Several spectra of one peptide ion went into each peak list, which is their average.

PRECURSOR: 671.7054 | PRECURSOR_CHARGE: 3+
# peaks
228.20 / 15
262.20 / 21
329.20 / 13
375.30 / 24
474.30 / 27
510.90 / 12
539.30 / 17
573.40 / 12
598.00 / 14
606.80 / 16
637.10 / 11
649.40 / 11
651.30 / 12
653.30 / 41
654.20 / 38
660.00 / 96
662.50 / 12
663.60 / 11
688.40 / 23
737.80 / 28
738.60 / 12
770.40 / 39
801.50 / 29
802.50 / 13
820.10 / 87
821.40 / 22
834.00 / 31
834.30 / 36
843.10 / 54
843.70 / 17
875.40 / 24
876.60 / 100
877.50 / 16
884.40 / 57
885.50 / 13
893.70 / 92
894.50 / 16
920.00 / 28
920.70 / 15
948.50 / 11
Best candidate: NITPIPDVNTFLDVVLSR
Match probability: 99%
Protein match: Probable nucleolar GTP-binding protein 1 (nog1, O94659)
Assigned peaks:
262.20  y(2)
375.30  y(3)
474.30  y(4)
573.40  y(5)
688.40  y(6)
801.50  y(7)
948.50  y(8)
737.80  y(13)^2
843.10  y(15)^2
893.70  y(16)^2
228.20  b(2)
329.20  b(3)
539.30  b(5)
606.80  b(11)^2
770.40  b(14)^2
820.10  b(15)^2
876.60  b(16)^2
920.00  b(17)^2
598.00  b(11)-18^2
802.50  y(7) isotope

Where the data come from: Sample source (organism): Schizosaccharomyces pombe. The data were collected using CID fragmentation. Fragment m/z values are accurate only to about 0.5.